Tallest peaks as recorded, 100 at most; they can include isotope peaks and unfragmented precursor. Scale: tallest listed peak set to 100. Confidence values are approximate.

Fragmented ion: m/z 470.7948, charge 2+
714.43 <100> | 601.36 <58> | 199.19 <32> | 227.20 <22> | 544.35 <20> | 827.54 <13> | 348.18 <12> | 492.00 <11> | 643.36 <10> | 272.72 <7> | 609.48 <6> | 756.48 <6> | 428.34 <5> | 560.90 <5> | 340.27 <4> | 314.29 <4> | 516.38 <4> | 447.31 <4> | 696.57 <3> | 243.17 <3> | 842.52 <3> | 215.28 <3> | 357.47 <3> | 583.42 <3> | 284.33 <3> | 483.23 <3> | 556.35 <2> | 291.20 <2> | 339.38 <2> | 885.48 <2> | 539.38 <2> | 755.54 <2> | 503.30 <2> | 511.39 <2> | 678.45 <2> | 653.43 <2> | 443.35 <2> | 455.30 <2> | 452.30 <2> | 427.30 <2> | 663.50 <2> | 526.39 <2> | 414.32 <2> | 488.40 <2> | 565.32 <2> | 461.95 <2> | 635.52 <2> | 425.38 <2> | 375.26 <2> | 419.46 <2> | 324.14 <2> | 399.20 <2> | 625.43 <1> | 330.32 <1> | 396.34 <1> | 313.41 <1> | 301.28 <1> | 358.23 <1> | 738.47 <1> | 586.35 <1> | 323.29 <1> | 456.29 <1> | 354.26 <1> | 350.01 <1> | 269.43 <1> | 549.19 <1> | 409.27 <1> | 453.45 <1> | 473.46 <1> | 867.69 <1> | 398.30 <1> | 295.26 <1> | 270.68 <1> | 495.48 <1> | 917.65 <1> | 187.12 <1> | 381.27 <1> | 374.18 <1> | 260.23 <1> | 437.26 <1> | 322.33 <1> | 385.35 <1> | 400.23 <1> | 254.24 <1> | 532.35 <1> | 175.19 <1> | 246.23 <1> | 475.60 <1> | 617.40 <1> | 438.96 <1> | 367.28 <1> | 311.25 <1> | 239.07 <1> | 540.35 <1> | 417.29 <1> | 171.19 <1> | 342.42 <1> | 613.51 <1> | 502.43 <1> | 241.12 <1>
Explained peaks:
ion	m/z
y3	291.20
y4	348.18
y5	447.31
y6	544.35
y6^2	272.72
y7	601.36
y8	714.43
y9	827.54
b2	227.20
b3	340.27
y7-18	583.42
y8-18	696.57
a2	199.19
Peptide call: LLLGPVGSGK
Conf.: 0.99
Mods: none
Explained intensity: 63%
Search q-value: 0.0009
Measured neutral mass: 939.575 Da
Order not shown by the fragments: S8-K10

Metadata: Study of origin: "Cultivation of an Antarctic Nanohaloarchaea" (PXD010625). Sample conditions: run type: fraction series; organism: Candidatus Nanohaloarchaeum antarcticus with Halorubrum lacusprofundi (enrichment co-culture); material: cells (whole cell protein extract); extract: SDS-PAGE gel slice, in-gel trypsin digest; fraction: gel slice 95-175 kDa. Digestion: trypsin. MS instrument: Orbitrap Fusion Lumos. Fragment m/z values are accurate only to about 0.5.